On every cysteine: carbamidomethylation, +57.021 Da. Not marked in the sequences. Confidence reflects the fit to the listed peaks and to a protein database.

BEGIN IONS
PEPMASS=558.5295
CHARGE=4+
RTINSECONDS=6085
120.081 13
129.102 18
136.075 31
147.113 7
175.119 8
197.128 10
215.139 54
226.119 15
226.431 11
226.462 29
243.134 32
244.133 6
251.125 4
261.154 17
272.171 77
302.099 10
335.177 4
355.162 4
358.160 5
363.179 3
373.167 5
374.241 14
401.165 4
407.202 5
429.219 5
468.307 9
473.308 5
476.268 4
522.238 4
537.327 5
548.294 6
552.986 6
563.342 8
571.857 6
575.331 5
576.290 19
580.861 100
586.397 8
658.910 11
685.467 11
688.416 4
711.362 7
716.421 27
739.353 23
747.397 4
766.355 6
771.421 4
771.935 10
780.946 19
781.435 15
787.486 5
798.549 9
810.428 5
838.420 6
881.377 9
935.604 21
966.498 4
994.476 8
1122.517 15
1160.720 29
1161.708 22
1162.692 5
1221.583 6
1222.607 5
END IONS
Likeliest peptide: RGQSFYVQIDFSRPYDPR
Assignment confidence: 90%
Elemental formula: C101H147N29O29
Precursor error: -1.4 ppm
Share of listed intensity explained: 23%
Bonds covered: 6 of 17
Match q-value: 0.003
Species: Homo sapiens
Peak identities: 120.081 [F immonium] | 136.075 [Y immonium] | 175.119 [y1] | 272.171 [y2] | 429.219 [b4] | 548.294 [a5] | 576.290 [b5] | 711.362 [a6] | 739.353 [b6] | 810.428 [a7] | 838.420 [b7]
Looks chimeric with: IEDGVPQHLVLVLGGK (3+, m/z 558.66): 147.113 [y1] | 243.134 [b2] | 261.154 [y3] | 358.160 [b3] | 374.241 [y4] | 473.308 [y5] | 798.549 [y8] | 935.604 [y9] | 1160.720 [y11]

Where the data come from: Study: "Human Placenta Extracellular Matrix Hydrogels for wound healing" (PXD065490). Sample source (organism): Homo sapiens. Digestion of the proteins employed trypsin. Instrument for these spectra: Orbitrap Exploris 480.